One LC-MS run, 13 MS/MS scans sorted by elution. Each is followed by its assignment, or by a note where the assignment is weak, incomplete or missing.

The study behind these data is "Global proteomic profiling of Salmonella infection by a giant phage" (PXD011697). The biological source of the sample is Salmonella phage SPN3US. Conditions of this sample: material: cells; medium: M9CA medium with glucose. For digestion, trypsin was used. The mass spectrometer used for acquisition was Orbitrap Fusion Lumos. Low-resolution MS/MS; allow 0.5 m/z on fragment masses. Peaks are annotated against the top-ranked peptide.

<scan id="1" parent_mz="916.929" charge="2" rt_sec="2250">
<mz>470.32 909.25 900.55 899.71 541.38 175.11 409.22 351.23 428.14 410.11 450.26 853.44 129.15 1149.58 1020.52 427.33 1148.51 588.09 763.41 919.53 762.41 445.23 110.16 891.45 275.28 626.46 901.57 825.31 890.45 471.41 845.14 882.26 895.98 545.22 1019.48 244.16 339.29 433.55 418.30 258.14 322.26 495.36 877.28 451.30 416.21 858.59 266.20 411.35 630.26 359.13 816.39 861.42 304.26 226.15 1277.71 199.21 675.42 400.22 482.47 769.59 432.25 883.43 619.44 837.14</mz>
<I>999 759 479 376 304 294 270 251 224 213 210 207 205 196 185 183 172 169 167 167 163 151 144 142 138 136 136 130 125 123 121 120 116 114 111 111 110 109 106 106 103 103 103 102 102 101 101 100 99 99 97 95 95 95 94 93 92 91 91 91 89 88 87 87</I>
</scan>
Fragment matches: 175.11 y1; 304.26 y2; 432.25 y3; 675.42 y5; 762.41 y6; 890.45 y7; 244.16 b2; 445.23 b4; 226.15 b2-H2O; 427.33 b4-H2O; 428.14 b4-NH3; 541.38 b5-NH3
First choice: ENNSLKEQQSGWQER - fairly confident, 90%

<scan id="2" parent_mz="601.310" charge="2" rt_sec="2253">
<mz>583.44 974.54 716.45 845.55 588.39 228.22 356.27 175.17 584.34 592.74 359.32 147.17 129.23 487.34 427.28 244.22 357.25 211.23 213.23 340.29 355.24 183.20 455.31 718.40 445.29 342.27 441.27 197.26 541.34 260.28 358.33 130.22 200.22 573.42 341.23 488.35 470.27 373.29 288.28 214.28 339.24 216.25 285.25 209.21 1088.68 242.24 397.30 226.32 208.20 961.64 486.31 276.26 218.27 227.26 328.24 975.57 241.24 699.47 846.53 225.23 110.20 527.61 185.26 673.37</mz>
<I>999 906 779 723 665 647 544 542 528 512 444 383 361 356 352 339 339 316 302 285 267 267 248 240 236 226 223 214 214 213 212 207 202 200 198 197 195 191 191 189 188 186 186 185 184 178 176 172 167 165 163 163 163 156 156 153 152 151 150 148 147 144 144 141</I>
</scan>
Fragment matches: 175.17 y1; 288.28 y2; 359.32 y3; 487.34 y4; 588.39 y5; 716.45 y6; 845.55 y7; 974.54 y8; 1088.68 y9; 228.22 b2; 486.31 b4; 342.27 y3-NH3; 699.47 y6-NH3; 211.23 b2-NH3; 339.24 b3-H2O; 340.29 b3-NH3; 200.22 a2; 592.74 precursor-H2O 2+; 846.53 y7 isotope; 975.57 y8 isotope
First choice: LNEEQTQALR - confident, 99%

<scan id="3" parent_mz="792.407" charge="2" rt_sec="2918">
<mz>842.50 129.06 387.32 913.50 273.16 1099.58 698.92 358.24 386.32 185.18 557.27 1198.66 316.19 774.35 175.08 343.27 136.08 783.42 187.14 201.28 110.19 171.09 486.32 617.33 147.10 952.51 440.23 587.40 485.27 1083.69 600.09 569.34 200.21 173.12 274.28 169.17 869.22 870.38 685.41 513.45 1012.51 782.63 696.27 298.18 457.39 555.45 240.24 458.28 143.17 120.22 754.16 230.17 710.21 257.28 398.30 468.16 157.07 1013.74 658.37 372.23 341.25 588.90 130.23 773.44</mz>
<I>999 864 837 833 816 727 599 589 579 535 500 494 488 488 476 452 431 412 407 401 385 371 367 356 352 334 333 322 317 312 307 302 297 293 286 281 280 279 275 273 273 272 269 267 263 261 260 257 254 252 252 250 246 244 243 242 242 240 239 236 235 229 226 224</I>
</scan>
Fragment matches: 147.10 y1; 617.33 y5; 952.51 y8; 1099.58 y9; 1198.66 y10; 600.09 y10 2+; 273.16 b3; 386.32 b4; 485.27 b5; 257.28 y2-H2O; 358.24 a4; 457.39 a5; 783.42 precursor-H2O 2+; 120.22 imm F; 136.08 imm Y
First choice: TGNIVFGYDNVEKK - fairly confident, 90%

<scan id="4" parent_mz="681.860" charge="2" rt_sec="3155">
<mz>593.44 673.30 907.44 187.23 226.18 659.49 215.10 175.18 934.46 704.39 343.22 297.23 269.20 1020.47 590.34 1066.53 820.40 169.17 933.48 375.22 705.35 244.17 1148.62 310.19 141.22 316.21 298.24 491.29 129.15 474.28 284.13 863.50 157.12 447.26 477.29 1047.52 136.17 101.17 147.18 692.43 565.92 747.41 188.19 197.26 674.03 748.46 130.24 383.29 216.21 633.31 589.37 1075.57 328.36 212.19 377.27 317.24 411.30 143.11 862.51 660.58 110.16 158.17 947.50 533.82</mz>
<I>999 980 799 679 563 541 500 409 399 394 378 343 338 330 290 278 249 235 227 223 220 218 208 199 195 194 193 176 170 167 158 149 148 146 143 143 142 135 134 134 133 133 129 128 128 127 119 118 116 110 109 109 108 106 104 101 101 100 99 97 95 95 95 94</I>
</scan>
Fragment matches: 175.18 y1; 659.49 y7; 589.37 b5; 704.39 b6; 947.50 b9; 1075.57 b11; 157.12 y1-H2O; 343.22 b3-H2O; 129.15 a1; 673.30 precursor-H2O 2+; 660.58 y7 isotope; 705.35 b6 isotope
First choice: RFGVEDGSVAGLR - fairly confident, 90%

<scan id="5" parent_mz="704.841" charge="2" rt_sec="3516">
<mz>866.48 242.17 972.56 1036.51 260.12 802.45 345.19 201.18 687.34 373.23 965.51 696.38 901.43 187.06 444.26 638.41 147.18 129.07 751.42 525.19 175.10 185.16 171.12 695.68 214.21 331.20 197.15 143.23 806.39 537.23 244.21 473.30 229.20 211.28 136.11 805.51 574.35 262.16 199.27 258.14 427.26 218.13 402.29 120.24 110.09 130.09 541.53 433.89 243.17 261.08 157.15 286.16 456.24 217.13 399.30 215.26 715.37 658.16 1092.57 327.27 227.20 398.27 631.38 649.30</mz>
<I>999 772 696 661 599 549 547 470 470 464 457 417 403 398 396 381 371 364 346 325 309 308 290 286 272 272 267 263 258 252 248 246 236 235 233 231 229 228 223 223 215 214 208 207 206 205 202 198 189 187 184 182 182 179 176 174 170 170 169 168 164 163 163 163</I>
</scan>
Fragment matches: 537.23 y5; 638.41 y6; 751.42 y7; 866.48 y8; 433.89 y8 2+; 965.51 y9; 1036.51 y10; 260.12 b3; 373.23 b4; 444.26 b5; 157.15 y1-H2O; 185.16 b2-H2O; 242.17 b3-H2O; 345.19 a4; 175.10 a2 or y1
First choice: DSGIAVDLTSAGM(ox)R - confident, 99%

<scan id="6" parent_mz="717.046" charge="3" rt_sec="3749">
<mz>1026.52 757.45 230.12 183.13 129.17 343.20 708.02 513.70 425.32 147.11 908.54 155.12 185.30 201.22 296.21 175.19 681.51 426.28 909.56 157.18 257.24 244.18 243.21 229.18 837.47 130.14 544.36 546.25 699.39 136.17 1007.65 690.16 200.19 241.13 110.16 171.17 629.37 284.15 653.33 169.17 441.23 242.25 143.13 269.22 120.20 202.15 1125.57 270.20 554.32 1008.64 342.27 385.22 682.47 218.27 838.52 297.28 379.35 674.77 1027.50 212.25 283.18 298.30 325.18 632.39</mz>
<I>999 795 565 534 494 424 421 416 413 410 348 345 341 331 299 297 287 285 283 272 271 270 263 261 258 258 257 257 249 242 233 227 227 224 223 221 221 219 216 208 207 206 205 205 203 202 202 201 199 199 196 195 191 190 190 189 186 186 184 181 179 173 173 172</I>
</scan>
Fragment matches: 147.11 y1; 757.45 y6; 379.35 y6 2+; 1026.52 y9; 513.70 y9 2+; 1125.57 y10; 230.12 b2; 343.20 b3; 129.17 y1-H2O; 325.18 b3-H2O; 699.39 a7; 1027.50 y9 isotope
First choice: NDLQGAQLAIVPGDPERVEK - fairly confident, 90%

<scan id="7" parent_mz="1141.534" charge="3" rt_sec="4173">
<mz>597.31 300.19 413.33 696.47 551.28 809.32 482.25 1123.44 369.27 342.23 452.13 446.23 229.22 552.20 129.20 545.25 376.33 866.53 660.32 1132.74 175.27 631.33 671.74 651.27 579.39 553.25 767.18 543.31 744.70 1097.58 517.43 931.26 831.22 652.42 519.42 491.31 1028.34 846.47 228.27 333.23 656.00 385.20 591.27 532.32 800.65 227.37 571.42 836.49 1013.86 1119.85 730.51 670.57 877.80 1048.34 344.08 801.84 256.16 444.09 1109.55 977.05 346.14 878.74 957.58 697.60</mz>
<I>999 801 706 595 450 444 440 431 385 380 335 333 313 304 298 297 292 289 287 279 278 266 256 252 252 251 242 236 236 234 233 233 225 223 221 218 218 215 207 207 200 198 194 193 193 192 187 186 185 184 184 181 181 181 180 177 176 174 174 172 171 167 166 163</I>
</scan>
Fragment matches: 333.23 y3; 631.33 y6; 730.51 y7; 866.53 y16 2+; 229.22 b2; 300.19 b3; 413.33 b4; 846.47 b15 2+; 129.20 y1-H2O; 1109.55 b10-NH3
First choice: IDAILPQSQC(cam)GQC(cam)GYPGC(cam)RPYAEAVGLQGEK - fairly confident, 90%

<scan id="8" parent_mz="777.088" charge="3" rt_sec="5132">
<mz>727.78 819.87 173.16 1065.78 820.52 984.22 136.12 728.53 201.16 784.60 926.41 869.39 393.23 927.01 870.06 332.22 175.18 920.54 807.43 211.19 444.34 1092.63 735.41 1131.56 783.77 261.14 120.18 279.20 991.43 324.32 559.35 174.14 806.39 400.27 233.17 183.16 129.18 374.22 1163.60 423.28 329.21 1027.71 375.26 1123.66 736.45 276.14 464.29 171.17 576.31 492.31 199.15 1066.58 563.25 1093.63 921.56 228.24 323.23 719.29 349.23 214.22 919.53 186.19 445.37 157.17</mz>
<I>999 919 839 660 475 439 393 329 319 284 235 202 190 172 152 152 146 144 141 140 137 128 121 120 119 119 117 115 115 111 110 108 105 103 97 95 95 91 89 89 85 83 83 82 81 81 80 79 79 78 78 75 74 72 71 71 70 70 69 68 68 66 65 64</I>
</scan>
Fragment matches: 175.18 y1; 444.34 y3; 559.35 y4; 727.78 y14 2+; 819.87 y16 2+; 869.39 y17 2+; 926.41 y18 2+; 201.16 b2; 157.17 y1-H2O; 183.16 b2-H2O; 576.31 b5-NH3; 173.16 a2; 735.41 a7; 136.12 imm Y
First choice: TVYDNVAIPLIIAGASGDDIRR - fairly confident, 90%

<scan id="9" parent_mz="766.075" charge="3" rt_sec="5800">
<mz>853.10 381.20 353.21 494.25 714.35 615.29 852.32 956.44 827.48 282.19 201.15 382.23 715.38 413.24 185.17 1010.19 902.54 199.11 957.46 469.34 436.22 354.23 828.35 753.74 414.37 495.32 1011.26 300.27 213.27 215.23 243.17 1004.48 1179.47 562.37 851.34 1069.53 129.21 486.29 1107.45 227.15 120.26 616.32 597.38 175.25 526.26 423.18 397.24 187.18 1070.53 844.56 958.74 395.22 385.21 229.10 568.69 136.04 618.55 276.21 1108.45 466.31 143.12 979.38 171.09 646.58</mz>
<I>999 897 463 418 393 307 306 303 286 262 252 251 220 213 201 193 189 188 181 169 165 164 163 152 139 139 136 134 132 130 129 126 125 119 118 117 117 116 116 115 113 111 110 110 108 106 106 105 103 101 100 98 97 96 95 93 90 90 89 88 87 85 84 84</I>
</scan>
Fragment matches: 175.25 y1; 436.22 y3; 276.21 y4 2+; 714.35 y5; 851.34 y6; 979.38 y7; 1107.45 y8; 646.58 y10 2+; 852.32 y14 2+; 958.74 y16 2+; 282.19 b3; 381.20 b4; 494.25 b5; 353.21 a4; 466.31 a5; 136.04 imm Y; 382.23 b4 isotope; 495.32 b5 isotope; 715.38 y5 isotope; 1108.45 y8 isotope
First choice: (pyro)-QVAVLVPTTLLAQQHYDNFR - confident, 99%

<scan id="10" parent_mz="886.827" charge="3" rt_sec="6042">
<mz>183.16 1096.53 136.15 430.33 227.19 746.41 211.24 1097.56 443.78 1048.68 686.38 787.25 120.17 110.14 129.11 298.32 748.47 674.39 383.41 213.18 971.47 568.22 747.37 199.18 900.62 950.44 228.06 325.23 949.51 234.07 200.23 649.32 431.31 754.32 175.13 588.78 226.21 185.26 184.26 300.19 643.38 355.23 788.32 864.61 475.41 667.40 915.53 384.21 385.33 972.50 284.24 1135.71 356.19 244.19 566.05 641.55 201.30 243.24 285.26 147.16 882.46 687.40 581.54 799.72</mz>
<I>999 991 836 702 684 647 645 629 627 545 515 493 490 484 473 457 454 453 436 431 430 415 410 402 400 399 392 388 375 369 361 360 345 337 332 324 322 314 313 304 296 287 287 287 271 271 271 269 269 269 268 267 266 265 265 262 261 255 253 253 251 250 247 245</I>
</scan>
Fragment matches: 175.13 y1; 430.33 y4; 674.39 y6; 443.78 y8 2+; 1096.53 y10; 227.19 b2; 298.32 b3; 325.23 b6 2+; 748.47 b7; 949.51 b9; 475.41 b9 2+; 1048.68 b10; 581.54 b11 2+; 199.18 a2; 110.14 imm H; 1097.56 y10 isotope
First choice: LLAITHVSNVLGTENPLPDMIALAR - confident, 99%

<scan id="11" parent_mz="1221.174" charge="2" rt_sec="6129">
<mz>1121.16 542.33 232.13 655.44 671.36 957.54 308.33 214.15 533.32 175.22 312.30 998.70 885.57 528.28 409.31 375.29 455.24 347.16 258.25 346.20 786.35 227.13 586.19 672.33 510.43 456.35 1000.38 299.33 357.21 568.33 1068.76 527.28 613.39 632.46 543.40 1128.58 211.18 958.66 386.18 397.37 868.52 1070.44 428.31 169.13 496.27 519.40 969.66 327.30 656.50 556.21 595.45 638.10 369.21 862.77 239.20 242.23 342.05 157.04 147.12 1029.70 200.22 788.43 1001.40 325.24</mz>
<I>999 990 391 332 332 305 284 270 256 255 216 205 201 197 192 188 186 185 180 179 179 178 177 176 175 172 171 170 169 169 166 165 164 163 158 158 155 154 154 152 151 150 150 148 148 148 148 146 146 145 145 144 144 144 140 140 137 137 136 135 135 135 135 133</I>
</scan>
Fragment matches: 147.12 y1; 346.20 y3; 542.33 y5; 655.44 y6; 969.66 y9; 1068.76 y10; 214.15 b3; 327.30 b4; 455.24 b5; 543.40 y5 isotope; 656.50 y6 isotope
First choice: AAAIQQTNLTDFVVSNILPVAQK - fairly confident, 90%

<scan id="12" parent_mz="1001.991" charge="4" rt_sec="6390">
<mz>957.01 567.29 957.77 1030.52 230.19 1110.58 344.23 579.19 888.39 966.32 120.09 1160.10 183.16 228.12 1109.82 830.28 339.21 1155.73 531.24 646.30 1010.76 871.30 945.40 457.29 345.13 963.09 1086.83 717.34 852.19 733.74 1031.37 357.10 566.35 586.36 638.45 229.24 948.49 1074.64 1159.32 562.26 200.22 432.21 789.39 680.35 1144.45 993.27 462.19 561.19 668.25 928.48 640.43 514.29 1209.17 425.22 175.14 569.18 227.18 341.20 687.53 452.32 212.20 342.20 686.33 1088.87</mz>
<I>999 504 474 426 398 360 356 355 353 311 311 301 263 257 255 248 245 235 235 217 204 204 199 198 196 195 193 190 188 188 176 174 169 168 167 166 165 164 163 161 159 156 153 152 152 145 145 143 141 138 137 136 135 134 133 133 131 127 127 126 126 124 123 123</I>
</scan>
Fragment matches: 341.20 y3; 567.29 y5; 680.35 y6; 966.32 y9; 852.19 y15 2+; 957.01 y17 2+; 1030.52 y18 2+; 687.53 y18 3+; 1144.45 y20 2+; 1110.58 y30 3+; 432.21 b4; 579.19 b5; 789.39 b7; 888.39 b8; 948.49 y9-H2O; 561.19 b5-H2O; 562.26 b5-NH3; 871.30 b8-NH3; 175.14 a2; 120.09 imm F
First choice: TTNDM(ox)PIVDPNGFDALDLFPLQINPHFTNALPEGHK - fairly confident, 90%

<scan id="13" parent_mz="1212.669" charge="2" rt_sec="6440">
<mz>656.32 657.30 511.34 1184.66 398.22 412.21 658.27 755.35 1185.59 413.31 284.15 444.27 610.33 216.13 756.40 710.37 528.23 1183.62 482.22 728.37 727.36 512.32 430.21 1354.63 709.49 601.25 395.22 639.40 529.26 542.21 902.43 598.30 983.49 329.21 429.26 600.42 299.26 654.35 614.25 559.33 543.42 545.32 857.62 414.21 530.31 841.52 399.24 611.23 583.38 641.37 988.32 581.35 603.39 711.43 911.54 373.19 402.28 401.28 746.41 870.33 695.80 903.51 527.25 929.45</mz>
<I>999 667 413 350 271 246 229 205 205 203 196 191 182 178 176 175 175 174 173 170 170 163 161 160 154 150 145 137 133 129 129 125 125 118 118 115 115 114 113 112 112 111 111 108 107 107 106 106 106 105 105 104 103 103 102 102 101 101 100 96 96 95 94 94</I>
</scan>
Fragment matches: 284.15 y2; 559.33 y4; 656.32 y5; 755.35 y6; 902.43 y7; 1183.62 y10; 216.13 b3; 329.21 b4; 430.21 b5; 529.26 b6; 929.45 b10; 395.22 y3-NH3; 542.21 y4-NH3; 511.34 b6-H2O; 598.30 b7-H2O; 727.36 b8-H2O; 911.54 b10-H2O; 402.28 a5; 412.21 y3 or b5-H2O; 512.32 b6-H2O isotope; 903.51 y7 isotope
First choice: SGALTVSEIAAAGLPAIFVPFQHK - leaning, 80% or SGALTVSEIAAAGLPALFVPFQHK - doubtful, 20%
I/L variants: identical fragment masses.